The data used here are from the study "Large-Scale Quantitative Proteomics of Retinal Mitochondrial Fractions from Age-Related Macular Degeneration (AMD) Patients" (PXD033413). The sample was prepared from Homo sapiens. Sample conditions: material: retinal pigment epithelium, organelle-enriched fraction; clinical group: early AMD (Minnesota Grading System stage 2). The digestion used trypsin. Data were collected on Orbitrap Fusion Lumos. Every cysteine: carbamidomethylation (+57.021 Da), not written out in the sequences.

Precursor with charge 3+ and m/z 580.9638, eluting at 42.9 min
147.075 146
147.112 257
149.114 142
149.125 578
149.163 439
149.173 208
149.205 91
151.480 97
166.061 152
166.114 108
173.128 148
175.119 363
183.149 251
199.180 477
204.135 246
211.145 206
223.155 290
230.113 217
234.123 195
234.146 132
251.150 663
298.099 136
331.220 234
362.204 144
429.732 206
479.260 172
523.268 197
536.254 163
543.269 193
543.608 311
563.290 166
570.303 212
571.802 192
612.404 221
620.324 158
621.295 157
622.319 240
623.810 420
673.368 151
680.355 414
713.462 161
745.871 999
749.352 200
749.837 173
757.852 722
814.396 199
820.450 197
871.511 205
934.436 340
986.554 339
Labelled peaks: [(175.119, "y1"), (331.220, "y2"), (166.114, "y2(2+)"), (429.732, "y7(2+)"), (623.810, "y11(2+)"), (680.355, "y12(2+)"), (745.871, "y13(2+)"), (814.396, "y14(2+)"), (543.269, "y14(3+)"), (251.150, "b2"), (223.155, "a2"), (543.608, "y14(3+) 13C")]
Sequence: LHMLSSVDLNGQDRR
Confidence: very high
Next best: n/a
Formula: C71H121N25O24S
Backbone bonds with an ion: 7 of 14
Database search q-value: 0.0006
Protein: Very low-density lipoprotein receptor (VLDLR, P98155)
Residues: 621-635
Taxon: Homo sapiens
Residues the ladder does not order: S5-D8, L9-D13